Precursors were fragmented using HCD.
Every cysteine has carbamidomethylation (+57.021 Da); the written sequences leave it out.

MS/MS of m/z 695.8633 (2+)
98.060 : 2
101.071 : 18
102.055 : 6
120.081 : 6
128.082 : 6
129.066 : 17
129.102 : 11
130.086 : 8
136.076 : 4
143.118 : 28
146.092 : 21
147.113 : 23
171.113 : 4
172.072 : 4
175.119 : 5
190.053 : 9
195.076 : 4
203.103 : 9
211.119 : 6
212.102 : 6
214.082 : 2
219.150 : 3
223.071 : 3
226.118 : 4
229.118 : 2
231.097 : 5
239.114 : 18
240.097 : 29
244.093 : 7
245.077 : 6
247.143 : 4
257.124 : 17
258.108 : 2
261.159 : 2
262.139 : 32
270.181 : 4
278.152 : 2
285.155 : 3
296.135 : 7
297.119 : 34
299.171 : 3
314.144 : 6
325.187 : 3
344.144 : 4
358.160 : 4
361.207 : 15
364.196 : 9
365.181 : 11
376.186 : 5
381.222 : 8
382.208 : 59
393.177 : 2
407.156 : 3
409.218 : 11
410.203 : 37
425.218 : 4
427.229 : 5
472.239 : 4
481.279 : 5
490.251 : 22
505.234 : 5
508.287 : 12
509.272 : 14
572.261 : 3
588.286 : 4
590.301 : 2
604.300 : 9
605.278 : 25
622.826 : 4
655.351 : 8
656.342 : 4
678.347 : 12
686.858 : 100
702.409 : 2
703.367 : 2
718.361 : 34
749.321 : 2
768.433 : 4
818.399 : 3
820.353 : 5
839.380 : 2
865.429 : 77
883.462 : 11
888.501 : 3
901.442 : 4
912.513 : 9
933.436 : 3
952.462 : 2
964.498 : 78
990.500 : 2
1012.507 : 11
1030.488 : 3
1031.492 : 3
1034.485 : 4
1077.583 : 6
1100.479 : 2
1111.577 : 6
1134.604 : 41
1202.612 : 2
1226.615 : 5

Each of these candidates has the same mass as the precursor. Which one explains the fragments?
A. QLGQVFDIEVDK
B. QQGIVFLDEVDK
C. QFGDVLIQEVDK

The answer is QQGIVFLDEVDK, option B. b and y ions matched in the spectrum: 9 for A, 13 for B and 4 for C.

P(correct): 0.99
Fragment matches:
686.86	precursor-H2O++
964.50	y8
865.43	y7
1134.60	y10
410.20	b4-NH3
718.36	y6
297.12	b3-NH3
262.14	y2
240.10	b2-NH3
143.12	GI-CO internal
605.28	y5
147.11	y1
490.25	y4
239.11	b2-H2O
101.07	a1
257.12	b2
361.21	y3
509.27	b5-NH3
508.29	b5-H2O
409.22	b4-H2O
129.10	y1-H2O
883.46	b8-H2O
1012.51	b9-H2O
130.09	y1-NH3
655.35	b6-H2O
296.14	b3-H2O
245.08	DE internal
314.14	b3
120.08	imm. F
1077.58	y9
1111.58	b10-H2O
102.06	imm. E
1226.62	b11-H2O
376.19	FLD internal
427.23	b4
768.43	b7-H2O
472.24	y4-H2O
622.83	y11-H2O++
270.18	GIV internal
247.14	VF internal
358.16	LDE internal
344.14	DEV internal
171.11	GI internal
656.34	b6-NH3
299.17	QGI internal
219.15	VF-CO internal
229.12	LD internal
261.16	FL internal